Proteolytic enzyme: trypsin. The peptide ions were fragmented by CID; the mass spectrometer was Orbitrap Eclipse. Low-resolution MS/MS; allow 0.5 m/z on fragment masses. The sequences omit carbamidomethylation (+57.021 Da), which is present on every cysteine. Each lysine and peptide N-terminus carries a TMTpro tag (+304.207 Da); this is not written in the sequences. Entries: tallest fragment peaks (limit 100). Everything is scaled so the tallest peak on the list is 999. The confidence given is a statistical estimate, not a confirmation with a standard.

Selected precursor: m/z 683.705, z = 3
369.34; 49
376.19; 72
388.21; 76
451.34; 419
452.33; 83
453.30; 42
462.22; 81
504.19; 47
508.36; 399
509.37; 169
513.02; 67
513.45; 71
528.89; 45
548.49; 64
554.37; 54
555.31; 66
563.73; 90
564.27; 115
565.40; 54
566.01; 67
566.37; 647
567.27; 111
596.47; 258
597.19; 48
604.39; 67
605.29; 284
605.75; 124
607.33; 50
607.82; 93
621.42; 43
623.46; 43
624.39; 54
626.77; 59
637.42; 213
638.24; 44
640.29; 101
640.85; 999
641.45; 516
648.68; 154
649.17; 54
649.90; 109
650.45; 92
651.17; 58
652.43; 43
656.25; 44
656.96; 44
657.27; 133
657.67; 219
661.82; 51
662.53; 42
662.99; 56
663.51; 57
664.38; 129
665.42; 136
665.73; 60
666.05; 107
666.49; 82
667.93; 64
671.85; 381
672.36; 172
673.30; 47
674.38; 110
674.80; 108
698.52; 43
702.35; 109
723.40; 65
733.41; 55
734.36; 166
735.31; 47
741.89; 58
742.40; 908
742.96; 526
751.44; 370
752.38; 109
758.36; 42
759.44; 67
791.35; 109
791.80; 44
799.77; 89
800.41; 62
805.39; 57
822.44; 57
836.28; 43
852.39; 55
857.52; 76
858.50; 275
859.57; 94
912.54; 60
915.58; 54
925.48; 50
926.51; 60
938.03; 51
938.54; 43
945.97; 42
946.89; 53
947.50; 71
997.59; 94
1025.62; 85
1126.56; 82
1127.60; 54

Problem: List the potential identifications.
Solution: SYEIDLTTANADK
Certainty: firm, 99%

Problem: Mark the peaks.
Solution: {"y1 +K": 451.34, "y2 +D": 566.37, "y3 +A": 637.42, "y4 +N": 751.44, "y5 +A": 822.44, "y6++ +T": 462.22, "b2 +SY": 555.31, "b5 +EID": 912.54, "b6 +L": 1025.62, "b7 +T": 1126.56, "b7++": 564.27, "b11++": 742.40, "b12++ +D": 799.77, "b9-H2O++": 640.85, "y1 isotope": 452.33, "y2 isotope": 567.27, "y3 isotope": 638.24, "y4 isotope": 752.38, "b7 isotope": 1127.60}